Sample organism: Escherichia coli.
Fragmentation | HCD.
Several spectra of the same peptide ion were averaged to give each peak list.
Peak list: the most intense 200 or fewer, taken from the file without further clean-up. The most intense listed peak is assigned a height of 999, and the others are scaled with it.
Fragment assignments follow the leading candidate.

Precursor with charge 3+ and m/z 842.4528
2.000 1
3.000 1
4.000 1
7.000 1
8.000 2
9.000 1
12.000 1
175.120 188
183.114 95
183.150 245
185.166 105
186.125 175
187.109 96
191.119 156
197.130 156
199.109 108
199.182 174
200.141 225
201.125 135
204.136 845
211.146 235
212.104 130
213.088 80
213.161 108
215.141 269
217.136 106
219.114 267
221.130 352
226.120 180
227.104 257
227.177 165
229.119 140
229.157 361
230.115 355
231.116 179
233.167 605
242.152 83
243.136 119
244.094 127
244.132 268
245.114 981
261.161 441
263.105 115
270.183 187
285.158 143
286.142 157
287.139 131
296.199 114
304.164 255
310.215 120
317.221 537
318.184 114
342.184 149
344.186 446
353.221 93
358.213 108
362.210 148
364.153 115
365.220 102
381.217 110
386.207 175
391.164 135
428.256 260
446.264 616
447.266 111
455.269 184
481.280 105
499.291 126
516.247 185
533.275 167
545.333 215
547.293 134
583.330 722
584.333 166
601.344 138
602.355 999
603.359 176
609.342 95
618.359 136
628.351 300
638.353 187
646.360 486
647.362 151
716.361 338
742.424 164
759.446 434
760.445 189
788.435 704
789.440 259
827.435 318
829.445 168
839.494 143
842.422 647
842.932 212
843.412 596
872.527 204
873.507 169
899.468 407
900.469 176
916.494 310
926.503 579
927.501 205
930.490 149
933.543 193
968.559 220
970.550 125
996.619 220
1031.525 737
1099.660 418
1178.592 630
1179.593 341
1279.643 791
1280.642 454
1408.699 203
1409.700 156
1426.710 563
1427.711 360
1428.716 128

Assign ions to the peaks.
204.136 y2
317.221 y3
446.264 y4
545.333 y5
602.355 y6
788.435 y7
916.494 y8
1031.525 y9
1178.592 y10
1279.643 y11
1426.710 y12
261.161 b2
362.210 b3
547.293 b5
646.360 b6
759.446 b7
872.527 b8
1099.660 b10
186.125 y2-H2O
187.109 y2-NH3
428.256 y4-H2O
386.207 y7-NH3++
899.468 y8-NH3
1408.699 y12-H2O
628.351 b6-H2O
742.424 b7-NH3
968.559 b9-H2O
233.167 a2
618.359 a6
185.166 int VI-CO
199.182 int IL-CO
201.125 int VE-CO
212.104 int TQ-H2O
213.161 int VI
215.141 int EL-CO
227.177 int IL
229.119 int VE
230.115 int TQ
243.136 int EL
244.094 int DQ
263.105 int FD
270.183 int GVI
285.158 int QGV
286.142 int GVE
287.139 int TQG
364.153 int TFD
391.164 int FDQ
447.266 y4 13C
603.359 y6 13C
647.362 b6 13C
760.445 b7 13C
789.440 y7 13C
900.469 y8-NH3 13C
1179.593 y10 13C
1280.642 y11 13C
1409.700 y12-H2O 13C
1427.711 y12 13C
1428.716 y12 13C2

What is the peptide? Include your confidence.
IFTQGVILNIFTFDQWGVELGK (confidence 99%)